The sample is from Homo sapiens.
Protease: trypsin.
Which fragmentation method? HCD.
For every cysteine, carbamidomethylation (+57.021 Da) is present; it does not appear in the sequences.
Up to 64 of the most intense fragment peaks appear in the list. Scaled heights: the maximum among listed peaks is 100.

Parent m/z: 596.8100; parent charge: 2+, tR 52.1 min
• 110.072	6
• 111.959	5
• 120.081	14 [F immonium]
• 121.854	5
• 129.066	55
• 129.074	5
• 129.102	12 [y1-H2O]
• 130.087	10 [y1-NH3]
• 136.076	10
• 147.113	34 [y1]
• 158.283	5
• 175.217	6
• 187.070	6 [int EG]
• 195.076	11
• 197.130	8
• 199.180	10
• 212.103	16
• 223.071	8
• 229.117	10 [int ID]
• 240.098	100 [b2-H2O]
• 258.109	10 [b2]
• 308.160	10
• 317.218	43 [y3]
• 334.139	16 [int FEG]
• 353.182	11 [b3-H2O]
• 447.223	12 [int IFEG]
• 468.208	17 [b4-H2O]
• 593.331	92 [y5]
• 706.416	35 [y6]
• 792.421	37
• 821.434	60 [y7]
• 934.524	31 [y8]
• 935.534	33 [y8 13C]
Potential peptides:
1) EQIDIFEGIK isolated at M+1, probability 0.90
PTMs: none; Explained intensity: 74%; Bonds covered: 6 of 9; Species: Homo sapiens; Observed mass: 1191.605 Da (M+1 peak); Order not shown by the fragments: E1-Q2, F6-E7, G8-I9